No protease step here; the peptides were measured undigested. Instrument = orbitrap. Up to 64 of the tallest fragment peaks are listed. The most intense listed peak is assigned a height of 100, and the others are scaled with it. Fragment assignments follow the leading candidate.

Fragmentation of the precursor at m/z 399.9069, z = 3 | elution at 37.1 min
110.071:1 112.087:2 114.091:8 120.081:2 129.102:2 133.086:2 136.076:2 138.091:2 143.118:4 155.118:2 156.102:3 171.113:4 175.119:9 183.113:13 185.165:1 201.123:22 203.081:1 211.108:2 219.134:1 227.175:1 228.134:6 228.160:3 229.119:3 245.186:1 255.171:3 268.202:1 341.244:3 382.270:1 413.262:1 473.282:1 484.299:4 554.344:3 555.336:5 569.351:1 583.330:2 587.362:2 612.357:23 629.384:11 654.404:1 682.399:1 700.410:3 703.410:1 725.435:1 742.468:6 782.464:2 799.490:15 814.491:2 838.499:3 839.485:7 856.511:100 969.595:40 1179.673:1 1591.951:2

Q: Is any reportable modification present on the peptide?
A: Nope.

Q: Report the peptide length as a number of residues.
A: A total of 12 residues.

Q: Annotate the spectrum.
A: y1 (175.119), y6 (629.384), y7 (742.468), y8 (799.490), y9 (856.511), y10 (969.595), b2 (229.119), y3-NH3 (413.262), y4-NH3 (484.299), y5-NH3 (555.336), y6-NH3 (612.357), y7-NH3 (725.435), y8-NH3 (782.464), y9-NH3 (839.485), b2-H2O (211.108), a2 (201.123), int(IG-CO) (143.118), int(IG) (171.113), int(IGG) (228.134), imm R-NH3 (112.087)

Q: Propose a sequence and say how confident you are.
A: EVIGGLGAARVR, probability 99%

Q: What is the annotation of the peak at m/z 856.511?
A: Identity of m/z 856.511: y9 - the last 9 residues (GGLGAARVR), charge 1+.

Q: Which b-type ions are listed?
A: b2.

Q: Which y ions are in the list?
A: y1, y6, y7, y8, y9 and y10.

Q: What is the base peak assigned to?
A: m/z 856.511 is identified as y9, representing the last 9 residues (GGLGAARVR), charge 1+.